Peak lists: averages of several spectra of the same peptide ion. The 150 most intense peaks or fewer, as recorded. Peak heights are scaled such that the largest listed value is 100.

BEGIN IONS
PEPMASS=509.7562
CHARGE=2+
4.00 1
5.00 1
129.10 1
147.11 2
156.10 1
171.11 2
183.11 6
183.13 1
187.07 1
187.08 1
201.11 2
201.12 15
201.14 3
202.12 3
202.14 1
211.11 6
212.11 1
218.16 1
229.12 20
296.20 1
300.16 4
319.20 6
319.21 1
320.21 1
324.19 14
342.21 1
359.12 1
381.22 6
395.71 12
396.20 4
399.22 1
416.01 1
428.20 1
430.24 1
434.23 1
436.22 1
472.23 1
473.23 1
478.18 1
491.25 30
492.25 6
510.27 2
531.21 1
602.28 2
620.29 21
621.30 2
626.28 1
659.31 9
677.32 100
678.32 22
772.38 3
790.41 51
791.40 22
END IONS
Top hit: EVLGEGDTAK
Assignment confidence: 99%
Modifications: none; Chemical formula: C42H71N11O18; Intensity explained: 91%; Bond coverage: 8 of 9; Order taken from the database: E1-V2
Annotated peaks: y1 147.11, y2 218.16, y3 319.20, y4 434.23, y5 491.25, y6 620.29, y7 677.32, y8 790.41, y8(2+) 395.71, b2 229.12, b3 342.21, y1-H2O 129.10, y7-H2O 659.31, y8-H2O 772.38, b2-H2O 211.11, b3-H2O 324.19, b4-H2O 381.22, a2 201.12, internal-LG 171.11, internal-GE 187.08, internal-LGE 300.16, a2 13C 202.12, b2-H2O 13C 212.11, y8(2+) 13C 396.20, y6 13C 621.30, y7 13C 678.32, y8 13C 791.40

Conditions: Sample source (organism): Zea mays. For these spectra the fragmentation method was CID.